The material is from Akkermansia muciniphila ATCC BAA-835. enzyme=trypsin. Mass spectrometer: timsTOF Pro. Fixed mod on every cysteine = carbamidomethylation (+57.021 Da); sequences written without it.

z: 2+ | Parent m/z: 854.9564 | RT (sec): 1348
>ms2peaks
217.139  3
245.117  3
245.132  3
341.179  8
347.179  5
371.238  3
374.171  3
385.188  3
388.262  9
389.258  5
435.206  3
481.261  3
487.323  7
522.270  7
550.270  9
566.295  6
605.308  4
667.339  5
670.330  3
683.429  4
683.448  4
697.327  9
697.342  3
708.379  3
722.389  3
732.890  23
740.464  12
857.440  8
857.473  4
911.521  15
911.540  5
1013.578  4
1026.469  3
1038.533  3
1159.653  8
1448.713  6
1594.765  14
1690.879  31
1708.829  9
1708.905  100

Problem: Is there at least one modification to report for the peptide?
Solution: Negative.

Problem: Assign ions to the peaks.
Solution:
y3 388.262
y4 487.323
y6 683.448
y7 740.464
y9 911.540
y11 1159.653
y14++ 732.890
b2 245.132
b5 550.270
b6 697.342
b10 1026.469
b4-H2O 385.188
a2 217.139
p 1708.905

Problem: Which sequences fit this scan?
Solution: LMTGFFTGNGPVVQIK
Confidence: 99%

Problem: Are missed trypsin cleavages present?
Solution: None.

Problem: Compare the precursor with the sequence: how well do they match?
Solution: The error is -2.1 ppm relative to the theoretical m/z of 854.9582.

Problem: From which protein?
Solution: Carboxyl-terminal protease (Amuc_1631, B2UM07), residues 439 to 454.